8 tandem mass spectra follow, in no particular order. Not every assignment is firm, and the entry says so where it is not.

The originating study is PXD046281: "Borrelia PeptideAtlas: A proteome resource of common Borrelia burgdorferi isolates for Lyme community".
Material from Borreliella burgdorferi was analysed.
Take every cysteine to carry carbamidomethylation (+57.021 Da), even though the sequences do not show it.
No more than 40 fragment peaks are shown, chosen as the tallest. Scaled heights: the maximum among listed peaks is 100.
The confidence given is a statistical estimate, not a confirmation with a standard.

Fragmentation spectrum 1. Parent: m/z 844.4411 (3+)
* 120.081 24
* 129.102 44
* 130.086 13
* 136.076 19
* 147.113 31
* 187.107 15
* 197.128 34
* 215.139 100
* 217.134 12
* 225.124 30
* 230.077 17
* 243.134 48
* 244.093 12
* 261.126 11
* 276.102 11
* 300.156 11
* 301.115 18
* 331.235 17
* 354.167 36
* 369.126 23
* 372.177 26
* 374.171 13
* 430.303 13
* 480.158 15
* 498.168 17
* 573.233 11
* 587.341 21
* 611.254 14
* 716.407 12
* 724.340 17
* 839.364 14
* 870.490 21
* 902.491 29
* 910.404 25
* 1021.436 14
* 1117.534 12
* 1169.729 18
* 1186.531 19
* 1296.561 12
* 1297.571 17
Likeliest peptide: not identified

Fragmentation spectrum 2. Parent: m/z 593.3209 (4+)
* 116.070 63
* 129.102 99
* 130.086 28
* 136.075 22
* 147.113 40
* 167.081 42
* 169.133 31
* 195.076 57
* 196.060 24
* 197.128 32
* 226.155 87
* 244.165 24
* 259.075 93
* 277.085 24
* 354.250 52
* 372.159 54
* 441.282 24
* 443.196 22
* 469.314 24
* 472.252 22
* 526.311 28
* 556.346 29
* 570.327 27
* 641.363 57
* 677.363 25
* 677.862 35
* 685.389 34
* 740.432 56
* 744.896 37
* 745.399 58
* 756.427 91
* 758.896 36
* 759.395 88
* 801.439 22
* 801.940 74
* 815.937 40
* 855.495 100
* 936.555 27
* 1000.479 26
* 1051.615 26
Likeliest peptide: unidentified

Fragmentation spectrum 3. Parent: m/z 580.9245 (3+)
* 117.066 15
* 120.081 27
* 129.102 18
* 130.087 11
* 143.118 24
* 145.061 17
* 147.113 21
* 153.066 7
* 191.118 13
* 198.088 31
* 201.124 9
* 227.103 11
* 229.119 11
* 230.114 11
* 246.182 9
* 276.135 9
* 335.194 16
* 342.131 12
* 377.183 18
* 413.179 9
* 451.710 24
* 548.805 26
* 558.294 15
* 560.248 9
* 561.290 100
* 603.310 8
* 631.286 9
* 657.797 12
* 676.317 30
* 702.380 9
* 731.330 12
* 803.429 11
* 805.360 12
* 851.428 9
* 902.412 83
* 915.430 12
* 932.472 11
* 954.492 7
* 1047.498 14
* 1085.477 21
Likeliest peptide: unidentified

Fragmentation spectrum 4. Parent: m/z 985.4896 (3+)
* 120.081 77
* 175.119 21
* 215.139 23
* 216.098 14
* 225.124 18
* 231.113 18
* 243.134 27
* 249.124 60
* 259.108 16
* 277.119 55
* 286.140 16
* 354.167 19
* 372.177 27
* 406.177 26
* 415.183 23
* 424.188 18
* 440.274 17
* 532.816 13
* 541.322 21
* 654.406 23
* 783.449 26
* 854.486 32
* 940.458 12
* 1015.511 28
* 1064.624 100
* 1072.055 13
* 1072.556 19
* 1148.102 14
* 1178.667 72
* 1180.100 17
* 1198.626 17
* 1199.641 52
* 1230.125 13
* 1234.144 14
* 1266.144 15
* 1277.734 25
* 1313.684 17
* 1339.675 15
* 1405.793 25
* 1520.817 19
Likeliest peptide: EFFATSQ[Deamidated]LSQFM[Oxidation]DQVNPLAELTHKR
Confidence: moderate, 70%
Close rivals: EFFATSQLSQFM[Oxidation]DQVNPLAELTHKR picked at isotope +1, very weak, 20%
Either deamidation, or the instrument picked a heavier isotope.
Fragment annotation under the best match: 175.119 y1+, 440.274 y3+, 541.322 y4+, 654.406 y5+, 783.449 y6+, 854.486 y7+, 1064.624 y9+, 532.816 y9++, 1178.667 y10+, 1277.734 y11+, 1405.793 y12+, 1520.817 y13+, 1015.511 y17++, 1072.055 y18++, 1180.100 y20++, 1266.144 y22++, 1339.675 y23++, 277.119 b2+, 424.188 b3+, 1148.102 y20-CH4SO++, 1234.144 y22-CH4SO++, 259.108 b2-H2O+, 406.177 b3-H2O+, 249.124 a2+, 215.139 int LT, 216.098 int SQ, 243.134 int Q[Deamidated]L, 120.081 Imm-F, 1072.556 y18++ isotope

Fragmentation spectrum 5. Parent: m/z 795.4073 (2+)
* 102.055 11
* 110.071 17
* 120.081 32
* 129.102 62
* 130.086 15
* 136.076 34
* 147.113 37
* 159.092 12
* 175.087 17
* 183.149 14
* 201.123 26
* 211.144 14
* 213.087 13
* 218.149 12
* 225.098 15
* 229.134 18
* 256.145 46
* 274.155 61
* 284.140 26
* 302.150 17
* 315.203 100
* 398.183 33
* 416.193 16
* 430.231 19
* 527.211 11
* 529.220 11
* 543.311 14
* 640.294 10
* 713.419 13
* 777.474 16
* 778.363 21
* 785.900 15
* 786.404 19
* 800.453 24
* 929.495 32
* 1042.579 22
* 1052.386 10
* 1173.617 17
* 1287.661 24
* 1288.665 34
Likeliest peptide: W[Oxidation]VNMIESGIIDPAK picked at isotope +1
Confidence: very strong, 99%
Order taken from the database: W1-V2, G8-I9
Fragment annotation: 147.113 y1+, 218.149 y2+, 315.203 y3+, 430.231 y4+, 543.311 y5+, 713.419 y7+, 800.453 y8+, 929.495 y9+, 1042.579 y10+, 1173.617 y11+, 1287.661 y12+, 302.150 b2+, 416.193 b3+, 129.102 y1-H2O+, 130.086 y1-NH3+, 201.123 y2-NH3+, 284.140 b2-H2O+, 398.183 b3-H2O+, 529.220 b4-H2O+, 175.087 a1+, 274.155 a2+, 785.900 parent-H2O++, 213.087 int DP, 102.055 Imm-E, 159.092 Imm-W, 786.404 parent-H2O++ isotope, 1288.665 y12+ isotope

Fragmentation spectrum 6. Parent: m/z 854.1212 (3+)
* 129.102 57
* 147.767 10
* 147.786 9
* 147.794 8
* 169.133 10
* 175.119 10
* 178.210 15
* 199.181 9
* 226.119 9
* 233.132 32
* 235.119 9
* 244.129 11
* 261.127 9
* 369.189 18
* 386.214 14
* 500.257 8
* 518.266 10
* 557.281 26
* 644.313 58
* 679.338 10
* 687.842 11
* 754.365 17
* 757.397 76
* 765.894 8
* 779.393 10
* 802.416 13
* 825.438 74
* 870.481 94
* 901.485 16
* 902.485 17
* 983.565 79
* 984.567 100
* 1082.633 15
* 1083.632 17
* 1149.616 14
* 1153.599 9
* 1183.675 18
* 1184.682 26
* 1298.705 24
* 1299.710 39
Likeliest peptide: unidentified

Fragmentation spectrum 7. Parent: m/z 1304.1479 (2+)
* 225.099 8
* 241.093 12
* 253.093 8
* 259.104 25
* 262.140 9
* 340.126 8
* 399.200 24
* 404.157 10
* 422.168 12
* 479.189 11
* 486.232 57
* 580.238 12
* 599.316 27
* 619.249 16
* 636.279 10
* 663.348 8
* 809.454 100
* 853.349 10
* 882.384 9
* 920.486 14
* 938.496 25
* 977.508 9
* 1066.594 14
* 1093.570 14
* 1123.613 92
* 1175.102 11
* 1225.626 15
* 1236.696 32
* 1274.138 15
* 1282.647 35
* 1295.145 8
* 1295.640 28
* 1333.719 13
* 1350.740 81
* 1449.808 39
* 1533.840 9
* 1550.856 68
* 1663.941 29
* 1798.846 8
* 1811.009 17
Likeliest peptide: [Acetyl]-N[Deamidated]TYGTGCFLTVNIGKEPIISHDK
Confidence: very strong, 99%
Error: +4.8 ppm
Order taken from the database: G4-C7, P17-I18, D22-K23
Fragment annotation: 262.140 y2+, 399.200 y3+, 486.232 y4+, 599.316 y5+, 809.454 y7+, 938.496 y8+, 1066.594 y9+, 1123.613 y10+, 1236.696 y11+, 1350.740 y12+, 1449.808 y13+, 1550.856 y14+, 1663.941 y15+, 1811.009 y16+, 1093.570 y20++, 1175.102 y21++, 1225.626 y22++, 1798.846 b16+, 920.486 y8-H2O+, 1333.719 y12-NH3+, 1533.840 y14-NH3+, 977.508 y17-NH3++, 1295.145 parent-H2O++, 1295.640 parent-NH3++, 225.099 int SH, 253.093 int HD, 340.126 int SHD, 663.348 int PIISHD

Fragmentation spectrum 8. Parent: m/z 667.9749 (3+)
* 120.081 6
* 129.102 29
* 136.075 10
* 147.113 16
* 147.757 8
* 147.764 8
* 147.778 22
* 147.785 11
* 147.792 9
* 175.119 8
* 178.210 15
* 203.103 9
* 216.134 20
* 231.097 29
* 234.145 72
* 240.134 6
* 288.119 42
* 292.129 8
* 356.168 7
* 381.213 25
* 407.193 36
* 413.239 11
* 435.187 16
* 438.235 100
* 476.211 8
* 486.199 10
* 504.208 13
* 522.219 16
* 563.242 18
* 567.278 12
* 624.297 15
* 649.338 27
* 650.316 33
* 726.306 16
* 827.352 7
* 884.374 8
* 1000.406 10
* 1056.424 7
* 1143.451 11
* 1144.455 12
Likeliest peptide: unidentified